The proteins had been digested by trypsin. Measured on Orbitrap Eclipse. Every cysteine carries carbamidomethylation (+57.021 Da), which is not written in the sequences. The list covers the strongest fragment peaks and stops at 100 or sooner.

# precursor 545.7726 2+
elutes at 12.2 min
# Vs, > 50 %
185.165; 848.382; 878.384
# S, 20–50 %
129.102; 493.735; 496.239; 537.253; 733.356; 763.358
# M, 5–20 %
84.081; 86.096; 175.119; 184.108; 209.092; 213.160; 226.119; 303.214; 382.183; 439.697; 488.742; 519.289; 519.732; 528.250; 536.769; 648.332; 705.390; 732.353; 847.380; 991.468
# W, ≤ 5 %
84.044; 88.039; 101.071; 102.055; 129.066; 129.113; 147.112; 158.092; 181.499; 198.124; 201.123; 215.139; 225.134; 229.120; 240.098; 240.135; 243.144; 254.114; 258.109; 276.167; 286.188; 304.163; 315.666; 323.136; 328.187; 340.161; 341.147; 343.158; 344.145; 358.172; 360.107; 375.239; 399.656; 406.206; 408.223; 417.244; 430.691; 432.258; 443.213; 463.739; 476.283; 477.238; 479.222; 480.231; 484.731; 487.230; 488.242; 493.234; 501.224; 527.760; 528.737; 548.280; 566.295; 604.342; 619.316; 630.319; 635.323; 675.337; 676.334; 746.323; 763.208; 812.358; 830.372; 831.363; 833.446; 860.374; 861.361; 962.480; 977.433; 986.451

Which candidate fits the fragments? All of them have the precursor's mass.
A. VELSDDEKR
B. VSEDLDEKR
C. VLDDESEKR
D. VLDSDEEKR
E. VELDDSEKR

VLDDESEKR, candidate C. Count the b and y ions that match: 6 for A, 5 for B, 14 for C, 12 for D and 7 for E.

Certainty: 0.99
Peak annotations: 878.384 is y7, 185.165 is a2, 496.239 is y8^2, 763.358 is y6, 439.697 is y7^2, 175.119 is y1, 86.096 is imm. L/I, 648.332 is y5, 991.468 is y8, 213.160 is b2, 519.289 is y4, 303.214 is y2, 536.769 is precursor-H2O^2, 84.081 is imm. K-NH3, 382.183 is y6^2, 860.374 is y7-H2O, 328.187 is b3, 861.361 is y7-NH3, 487.230 is y8-H2O^2, 630.319 is y5-H2O, 84.044 is imm. E-H2O, 430.691 is y7-H2O^2, 158.092 is y1-NH3, 344.145 is LDD internal, 443.213 is b4, 229.120 is LD internal, 102.055 is imm. E, 201.123 is LD-CO internal, 432.258 is y3, 129.113 is imm. R, 88.039 is imm. D, 315.666 is y5-H2O^2, 286.188 is y2-NH3
Probably co-isolated: NKDGEELER/2 at m/z 545.26, with 243.144 is b2, 304.163 is y2, 358.172 is b3, 417.244 is y3, 732.353 is y6, 847.380 is y7